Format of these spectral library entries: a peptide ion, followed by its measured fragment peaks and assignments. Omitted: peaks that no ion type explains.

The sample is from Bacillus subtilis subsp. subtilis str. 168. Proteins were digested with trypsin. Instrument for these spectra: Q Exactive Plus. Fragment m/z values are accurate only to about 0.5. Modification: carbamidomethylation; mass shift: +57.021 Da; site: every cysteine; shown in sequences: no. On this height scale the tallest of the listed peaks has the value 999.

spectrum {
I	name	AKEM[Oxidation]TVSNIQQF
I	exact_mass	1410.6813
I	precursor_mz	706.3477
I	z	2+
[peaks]
276.2 ; intensité 121 "y2-18"
294.2 ; intensité 101 "y2"
404.4 ; intensité 100 "y3-18"
422.1 ; intensité 88 "y3"
476.3 ; intensité 53 "b4"
614.9 ; intensité 306 "b11-18(2+)"
624.0 ; intensité 423 "b11(2+)"
658.4 ; intensité 231 "b6-18"
671.1 ; intensité 50 "y11(2+)"
676.4 ; intensité 999 "b6"
677.5 ; intensité 64 "b6 isotope"
719.4 ; intensité 56 "y6-17"
736.4 ; intensité 351 "y6"
737.5 ; intensité 27 "y6 isotope"
745.5 ; intensité 34 "b7-18"
763.4 ; intensité 105 "b7"
764.5 ; intensité 14 "b7 isotope"
877.5 ; intensité 81 "b8"
936.6 ; intensité 29 "y8"
937.6 ; intensité 13 "y8 isotope"
972.5 ; intensité 48 "b9-18"
973.5 ; intensité 71 "b9-17"
990.5 ; intensité 454 "b9"
991.5 ; intensité 46 "b9 isotope"
1083.6 ; intensité 32 "y9"
1084.7 ; intensité 15 "y9 isotope"
1100.7 ; intensité 49 "b10-18"
1118.7 ; intensité 627 "b10"
1119.8 ; intensité 37 "b10 isotope"
1212.7 ; intensité 55 "y10"
}
Estimated probability: 99%

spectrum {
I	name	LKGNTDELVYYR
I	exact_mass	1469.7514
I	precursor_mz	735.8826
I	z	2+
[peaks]
242.2 ; intensité 38 "b2"
338.3 ; intensité 71 "y2"
484.3 ; intensité 58 "y3-17"
501.3 ; intensité 390 "y3"
502.3 ; intensité 77 "y3 isotope"
600.4 ; intensité 216 "y4"
612.3 ; intensité 17 "b6-17"
629.4 ; intensité 116 "b6"
679.6 ; intensité 683 "y11(2+)"
758.4 ; intensité 28 "b7"
824.5 ; intensité 28 "y6-18"
842.4 ; intensité 317 "y6"
843.5 ; intensité 114 "y6 isotope"
871.7 ; intensité 54 "b8"
952.4 ; intensité 31 "b9-18"
957.5 ; intensité 196 "y7"
958.6 ; intensité 70 "y7 isotope"
970.5 ; intensité 152 "b9"
971.6 ; intensité 74 "b9 isotope"
1040.6 ; intensité 13 "y8-18"
1058.6 ; intensité 163 "y8"
1059.6 ; intensité 45 "y8 isotope"
1133.5 ; intensité 54 "b10"
1172.6 ; intensité 138 "y9"
1173.4 ; intensité 51 "y9 isotope"
1211.7 ; intensité 94 "y10-18"
1212.6 ; intensité 154 "y10-17"
1213.6 ; intensité 44 "y10-17 isotope"
1229.5 ; intensité 999 "y10"
1230.7 ; intensité 462 "y10 isotope"
1296.7 ; intensité 28 "b11"
}
Estimated probability: 99%

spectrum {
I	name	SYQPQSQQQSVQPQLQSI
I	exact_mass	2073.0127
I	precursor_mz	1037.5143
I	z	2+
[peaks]
604.1 ; intensité 54 "b5"
667.4 ; intensité 41 "y6-18"
685.4 ; intensité 399 "y6"
691.3 ; intensité 33 "b6"
796.4 ; intensité 63 "y7-17"
801.4 ; intensité 80 "b7-18"
813.4 ; intensité 719 "y7"
814.2 ; intensité 62 "y7 isotope"
930.1 ; intensité 59 "b8-17"
999.3 ; intensité 145 "y9"
1075.6 ; intensité 111 "b9"
1127.6 ; intensité 28 "y10"
1243.6 ; intensité 93 "b11-18"
1244.4 ; intensité 112 "b11-17"
1255.7 ; intensité 183 "y11"
1261.5 ; intensité 999 "b11"
1262.3 ; intensité 116 "b11 isotope"
1371.6 ; intensité 59 "b12-18"
1383.6 ; intensité 152 "y12"
1389.5 ; intensité 945 "b12"
1390.5 ; intensité 40 "b12 isotope"
1470.7 ; intensité 176 "y13"
1614.5 ; intensité 29 "b14"
1696.0 ; intensité 285 "y15"
}
Estimated probability: 99%